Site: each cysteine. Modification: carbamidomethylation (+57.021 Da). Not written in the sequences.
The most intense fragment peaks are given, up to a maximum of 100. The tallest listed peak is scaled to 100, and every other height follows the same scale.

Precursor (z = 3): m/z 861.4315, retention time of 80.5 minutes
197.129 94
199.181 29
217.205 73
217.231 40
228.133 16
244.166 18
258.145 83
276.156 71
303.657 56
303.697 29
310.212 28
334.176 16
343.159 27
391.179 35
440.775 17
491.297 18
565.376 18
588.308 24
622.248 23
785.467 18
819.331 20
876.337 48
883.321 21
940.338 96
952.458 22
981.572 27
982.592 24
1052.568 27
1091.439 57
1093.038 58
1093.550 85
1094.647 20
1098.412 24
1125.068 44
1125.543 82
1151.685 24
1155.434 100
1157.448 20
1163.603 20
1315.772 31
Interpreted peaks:
LGG internal 228.133
y2-H2O 258.145
y2 276.156
PVI internal 310.212
b3 334.176
y3 391.179
b8-H2O(2+) 440.775
PVIVR internal 565.376
y5 622.248
y8-CH4SO 819.331
y8 883.321
y9 940.338
y12-CH4SO 1091.439
y11 1098.412
y22(2+) 1125.068
y12 1155.434
First choice: IGYPVIVRPAFTLGGTGGGM(ox)CADEK
Chance of being right: 0.90
Modifications: oxidation on M20 | Chemical formula: C113H180N30O35S2 | Precursor mass error: +2.2 ppm | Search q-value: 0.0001 | From protein: Carbamoyl phosphate synthase large chain (carB, Q8DUP3) | Taxon: Streptococcus mutans | Measured neutral mass: 2581.273 Da

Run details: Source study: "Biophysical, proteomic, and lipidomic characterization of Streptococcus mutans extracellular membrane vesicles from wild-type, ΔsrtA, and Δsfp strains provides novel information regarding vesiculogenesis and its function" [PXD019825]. Organism: Streptococcus mutans serotype C. Sample details: material: cytoplasmic membrane; medium: Terleckyj defined medium; genotype: wild type. Proteolysis: trypsin. Analysis was carried out on Q Exactive HF.